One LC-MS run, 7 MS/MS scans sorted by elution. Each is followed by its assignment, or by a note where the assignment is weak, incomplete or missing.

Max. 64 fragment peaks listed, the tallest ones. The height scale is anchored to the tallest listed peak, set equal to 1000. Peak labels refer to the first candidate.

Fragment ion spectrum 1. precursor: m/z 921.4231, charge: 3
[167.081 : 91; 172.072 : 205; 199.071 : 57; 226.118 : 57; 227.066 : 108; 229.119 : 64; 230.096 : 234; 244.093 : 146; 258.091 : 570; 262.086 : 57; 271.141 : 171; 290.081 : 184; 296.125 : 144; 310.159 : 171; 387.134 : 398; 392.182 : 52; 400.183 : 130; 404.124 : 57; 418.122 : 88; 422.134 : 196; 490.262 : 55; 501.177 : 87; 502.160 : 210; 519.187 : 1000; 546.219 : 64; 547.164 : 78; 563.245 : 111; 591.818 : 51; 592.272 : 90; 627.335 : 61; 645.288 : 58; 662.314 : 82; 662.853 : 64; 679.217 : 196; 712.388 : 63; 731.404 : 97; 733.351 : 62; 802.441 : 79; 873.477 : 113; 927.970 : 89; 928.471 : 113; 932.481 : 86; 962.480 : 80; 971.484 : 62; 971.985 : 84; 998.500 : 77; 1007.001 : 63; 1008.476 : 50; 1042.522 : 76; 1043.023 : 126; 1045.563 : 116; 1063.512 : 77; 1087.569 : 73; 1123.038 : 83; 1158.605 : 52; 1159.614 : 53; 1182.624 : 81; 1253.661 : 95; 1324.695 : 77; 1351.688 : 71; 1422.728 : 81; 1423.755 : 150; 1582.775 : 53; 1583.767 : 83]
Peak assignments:
b2	172.072
internal-VE	229.119
internal-C[Carbamidomethyl]P-CO	230.096
y2-H2O	244.093
internal-C[Carbamidomethyl]P	258.091
internal-C[Carbamidomethyl]E-CO	262.086
b3	271.141
internal-C[Carbamidomethyl]E	290.081
internal-PC[Carbamidomethyl]E	387.134
internal-VEY	392.182
b4	400.183
y3-H2O	404.124
internal-C[Carbamidomethyl]PC[Carbamidomethyl]	418.122
y3	422.134
y4-H2O	501.177
y4-NH3	502.160
y4	519.187
b5-NH3	546.219
internal-C[Carbamidomethyl]PC[Carbamidomethyl]E	547.164
b5	563.245
b11(2+)	591.818
b12(2+)	627.335
b6-NH3	645.288
b6	662.314
b13(2+)	662.853
y5	679.217
b14(2+)	712.388
b7	733.351
b19(2+)	927.970
b19(2+) isotope	928.471
b9	932.481
b20-H2O(2+)	962.480
b20(2+)	971.484
b20(2+) isotope	971.985
b21-NH3(2+)	998.500
b21(2+)	1007.001
b22(2+)	1042.522
b22(2+) isotope	1043.023
b10	1045.563
b11	1182.624
b12	1253.661
b13	1324.695
Match: GNVEYVAKAIHAAVTGSGESAAC[Carbamidomethyl]PC[Carbamidomethyl]EN [almost certain]
Error: +1.4 ppm
Cleavages seen: 18 of 26
Species: Drosophila melanogaster
Neutral mass: 2761.247 Da

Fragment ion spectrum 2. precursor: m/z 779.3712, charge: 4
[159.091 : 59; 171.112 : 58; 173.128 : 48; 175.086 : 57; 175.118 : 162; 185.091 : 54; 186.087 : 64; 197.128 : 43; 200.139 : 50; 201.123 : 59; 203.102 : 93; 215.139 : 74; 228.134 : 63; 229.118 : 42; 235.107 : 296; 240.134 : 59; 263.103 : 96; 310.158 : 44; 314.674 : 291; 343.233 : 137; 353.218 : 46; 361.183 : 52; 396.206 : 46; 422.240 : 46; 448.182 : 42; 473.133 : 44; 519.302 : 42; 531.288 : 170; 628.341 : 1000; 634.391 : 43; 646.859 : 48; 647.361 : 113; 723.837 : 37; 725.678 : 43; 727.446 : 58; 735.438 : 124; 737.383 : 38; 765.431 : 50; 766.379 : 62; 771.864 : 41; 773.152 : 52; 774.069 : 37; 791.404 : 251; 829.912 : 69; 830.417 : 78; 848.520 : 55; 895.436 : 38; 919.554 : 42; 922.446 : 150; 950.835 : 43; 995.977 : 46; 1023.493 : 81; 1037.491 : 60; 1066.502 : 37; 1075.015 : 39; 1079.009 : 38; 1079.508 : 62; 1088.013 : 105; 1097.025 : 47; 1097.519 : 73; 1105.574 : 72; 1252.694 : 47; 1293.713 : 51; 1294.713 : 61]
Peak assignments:
internal-GI	171.112
y1	175.118
internal-TT-H2O	185.091
internal-AN	186.087
internal-NI-CO	200.139
internal-DI-CO	201.123
internal-TT	203.102
internal-NI	228.134
internal-DI	229.118
internal-YA	235.107
y6(2+)	314.674
y3	361.183
y7(2+)	396.206
b4	473.133
y5	531.288
y6	628.341
b12(2+)	723.837
b13-NH3(2+)	771.864
y7	791.404
b14(2+)	829.912
b14(2+) isotope	830.417
b15(2+)	895.436
y8	922.446
b18(2+)	995.977
y9	1023.493
b19-H2O(2+)	1037.491
b20-H2O(2+)	1088.013
b20(2+)	1097.025
b20(2+) isotope	1097.519
Match: C[Pyro-carbamidomethyl]DVDIRKDLYANIVMSGGTTMYPGIADR [less likely]
Neutral mass: 3113.456 Da

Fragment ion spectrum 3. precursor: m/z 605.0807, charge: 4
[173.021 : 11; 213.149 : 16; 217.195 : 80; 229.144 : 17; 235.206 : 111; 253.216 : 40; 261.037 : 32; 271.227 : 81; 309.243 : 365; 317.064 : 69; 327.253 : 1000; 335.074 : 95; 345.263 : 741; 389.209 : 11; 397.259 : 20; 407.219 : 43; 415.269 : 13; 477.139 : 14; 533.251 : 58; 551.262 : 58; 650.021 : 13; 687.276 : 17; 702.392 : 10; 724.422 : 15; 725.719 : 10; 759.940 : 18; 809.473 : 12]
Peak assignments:
b4	477.139
b6	687.276
y14(2+)	724.422
y15(2+)	759.940
y16(2+)	809.473
Match: [Carbamidomethyl]-SGDC[Carbamidomethyl]PILVATAVAARGLDIPHVK [less likely]
Neutral mass: 2416.294 Da

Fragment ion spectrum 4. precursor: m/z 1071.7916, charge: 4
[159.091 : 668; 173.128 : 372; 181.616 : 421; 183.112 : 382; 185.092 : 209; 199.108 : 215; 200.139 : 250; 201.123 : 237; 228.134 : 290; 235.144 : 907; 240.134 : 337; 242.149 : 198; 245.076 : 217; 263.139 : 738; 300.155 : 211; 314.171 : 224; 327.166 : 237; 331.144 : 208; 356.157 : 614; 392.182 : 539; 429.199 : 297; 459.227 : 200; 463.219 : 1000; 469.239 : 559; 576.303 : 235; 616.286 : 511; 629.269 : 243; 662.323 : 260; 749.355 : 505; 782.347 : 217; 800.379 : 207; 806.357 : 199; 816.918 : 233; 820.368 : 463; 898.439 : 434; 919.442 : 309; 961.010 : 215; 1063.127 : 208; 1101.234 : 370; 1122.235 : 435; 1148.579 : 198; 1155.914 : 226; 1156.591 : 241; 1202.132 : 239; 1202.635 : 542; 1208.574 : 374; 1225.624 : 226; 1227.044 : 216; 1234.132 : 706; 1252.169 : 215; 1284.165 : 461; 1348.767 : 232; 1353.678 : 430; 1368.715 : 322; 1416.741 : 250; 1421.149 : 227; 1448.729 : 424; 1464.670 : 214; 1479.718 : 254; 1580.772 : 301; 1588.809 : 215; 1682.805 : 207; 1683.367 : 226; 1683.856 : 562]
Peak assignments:
a2	235.144
b2	263.139
internal-VEA	300.155
internal-EAI	314.171
internal-IC[Carbamidomethyl]G	331.144
internal-PSGN	356.157
b3	392.182
internal-AIED	429.199
b4	463.219
internal-PSGNI	469.239
b5	576.303
y5	616.286
internal-PSGNIC[Carbamidomethyl]	629.269
b7	820.368
b8	919.442
y17(2+)	961.010
y31(3+)	1122.235
y22-CH4SO(2+)	1202.132
y22-CH4SO(2+) isotope	1202.635
y10	1208.574
y22-NH3(2+)	1225.624
y22(2+)	1234.132
y25(2+)	1368.715
y26-CH4SO(2+)	1416.741
y26(2+)	1448.729
y13	1479.718
y14	1580.772
b30(2+)	1588.809
Match: YVEAIEDVPSGNIC[Carbamidomethyl]GLVGVDQFLVKTGTITTFKDAHNM[Oxidation]K as its M+1 isotope [highly likely]
Cleavages seen: 15 of 38
Species: Drosophila melanogaster
Neutral mass: 4283.137 Da (M+1 peak)

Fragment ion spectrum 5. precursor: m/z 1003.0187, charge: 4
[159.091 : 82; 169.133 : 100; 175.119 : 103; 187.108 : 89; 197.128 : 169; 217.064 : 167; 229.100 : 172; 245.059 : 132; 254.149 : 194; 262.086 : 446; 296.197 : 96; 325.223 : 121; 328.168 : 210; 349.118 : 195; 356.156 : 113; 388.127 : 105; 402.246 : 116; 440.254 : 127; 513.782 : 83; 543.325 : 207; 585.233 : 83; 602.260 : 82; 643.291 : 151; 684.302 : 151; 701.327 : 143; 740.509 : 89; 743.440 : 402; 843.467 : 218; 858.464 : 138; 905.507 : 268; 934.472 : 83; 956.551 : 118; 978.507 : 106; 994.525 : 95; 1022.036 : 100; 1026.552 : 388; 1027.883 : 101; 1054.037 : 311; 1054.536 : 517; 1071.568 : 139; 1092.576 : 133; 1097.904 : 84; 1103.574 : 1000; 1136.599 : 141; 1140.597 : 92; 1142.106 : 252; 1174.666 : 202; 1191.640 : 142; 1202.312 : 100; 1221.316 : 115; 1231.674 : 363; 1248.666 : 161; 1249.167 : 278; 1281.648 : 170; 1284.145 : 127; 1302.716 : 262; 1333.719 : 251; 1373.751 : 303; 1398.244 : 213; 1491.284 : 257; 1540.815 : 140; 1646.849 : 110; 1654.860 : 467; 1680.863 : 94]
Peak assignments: -
Match: no peptide assigned
Neutral mass: 4008.046 Da

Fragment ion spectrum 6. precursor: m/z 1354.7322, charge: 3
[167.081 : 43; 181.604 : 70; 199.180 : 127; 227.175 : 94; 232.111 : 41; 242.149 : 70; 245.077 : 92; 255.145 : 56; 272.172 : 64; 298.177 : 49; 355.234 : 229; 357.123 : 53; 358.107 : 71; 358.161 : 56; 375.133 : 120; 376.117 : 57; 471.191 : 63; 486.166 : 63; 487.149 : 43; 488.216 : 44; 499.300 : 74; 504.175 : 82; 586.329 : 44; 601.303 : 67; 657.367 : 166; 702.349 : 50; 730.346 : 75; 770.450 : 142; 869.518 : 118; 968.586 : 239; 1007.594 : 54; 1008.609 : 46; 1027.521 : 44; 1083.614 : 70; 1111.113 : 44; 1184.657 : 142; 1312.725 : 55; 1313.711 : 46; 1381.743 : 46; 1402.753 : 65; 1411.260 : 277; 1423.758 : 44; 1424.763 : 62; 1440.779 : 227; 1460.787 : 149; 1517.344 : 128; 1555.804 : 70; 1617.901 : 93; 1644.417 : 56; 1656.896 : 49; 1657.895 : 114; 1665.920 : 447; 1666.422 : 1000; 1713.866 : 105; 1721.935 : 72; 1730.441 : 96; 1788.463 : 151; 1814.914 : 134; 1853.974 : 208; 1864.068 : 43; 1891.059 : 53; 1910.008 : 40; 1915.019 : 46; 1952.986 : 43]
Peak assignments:
a2	199.180
b2	227.175
internal-LQ	242.149
internal-DE	245.077
y2-NH3	255.145
y2	272.172
internal-PSI	298.177
b3	355.234
internal-MDE-H2O	358.107
internal-QMD	375.133
internal-MDE	376.117
internal-LQMD	488.216
y5	499.300
internal-QMDE	504.175
y6	586.329
b5	601.303
y7	657.367
a6	702.349
b6	730.346
y8	770.450
y9	869.518
y10	968.586
b9	1027.521
y11	1083.614
y12	1184.657
y13	1312.725
y28-NH3(2+)	1402.753
y28(2+)	1411.260
y14-NH3	1423.758
y14-NH3 isotope	1424.763
y14	1440.779
y29(2+)	1460.787
y30(2+)	1517.344
y15	1555.804
y33-H2O(2+)	1656.896
y33(2+)	1665.920
y33(2+) isotope	1666.422
y17	1713.866
y34-NH3(2+)	1721.935
y34(2+)	1730.441
y18	1814.914
Match: LLQMDEPSIIVPALRSVGNIVTGTDQQTDVVIASGGLPR as its M+2 isotope [almost certain]
Cleavages seen: 21 of 38
Species: Drosophila melanogaster
Neutral mass: 4061.175 Da (M+2 peak)

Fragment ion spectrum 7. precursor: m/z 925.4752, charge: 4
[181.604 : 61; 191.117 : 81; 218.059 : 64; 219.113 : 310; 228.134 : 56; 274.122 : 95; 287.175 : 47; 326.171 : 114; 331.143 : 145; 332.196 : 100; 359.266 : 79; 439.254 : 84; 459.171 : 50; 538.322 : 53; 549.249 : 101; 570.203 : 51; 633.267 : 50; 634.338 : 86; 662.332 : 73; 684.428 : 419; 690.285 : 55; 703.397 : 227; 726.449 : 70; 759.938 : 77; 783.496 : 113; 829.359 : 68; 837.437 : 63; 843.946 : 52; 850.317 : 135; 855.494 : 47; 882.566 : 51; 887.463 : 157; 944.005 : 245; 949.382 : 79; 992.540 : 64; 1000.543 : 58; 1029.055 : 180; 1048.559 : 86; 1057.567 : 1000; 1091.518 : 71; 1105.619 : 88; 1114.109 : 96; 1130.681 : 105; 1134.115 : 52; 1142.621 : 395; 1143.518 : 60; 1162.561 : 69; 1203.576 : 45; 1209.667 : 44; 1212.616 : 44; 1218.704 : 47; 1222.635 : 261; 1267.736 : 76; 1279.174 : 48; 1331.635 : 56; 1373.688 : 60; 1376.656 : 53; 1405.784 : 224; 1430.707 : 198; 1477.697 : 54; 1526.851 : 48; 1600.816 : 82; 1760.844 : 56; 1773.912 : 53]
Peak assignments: -
Match: unassigned
Neutral mass: 3697.872 Da

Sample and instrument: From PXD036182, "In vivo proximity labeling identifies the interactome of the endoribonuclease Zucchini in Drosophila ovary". Organism: Drosophila melanogaster. TurboID proximity labeling in Drosophila ovaries was used to map the proximal proteome of the piRNA biogenesis endoribonuclease Zucchini (Zuc). Biotinylated peptides from ovaries expressing Zuc-TurboID were compared with a control TurboID construct, here a nuclear export signal (NES) TurboID. Conditions of this sample: material: ovary; genotype: transgenic Zucchini-TurboID; treatment: bait: Zucchini-TurboID; extract: streptavidin-enriched biotinylated peptides. Enzyme: trypsin. Spectra were acquired by HCD fragmentation; the instrument was Orbitrap Eclipse.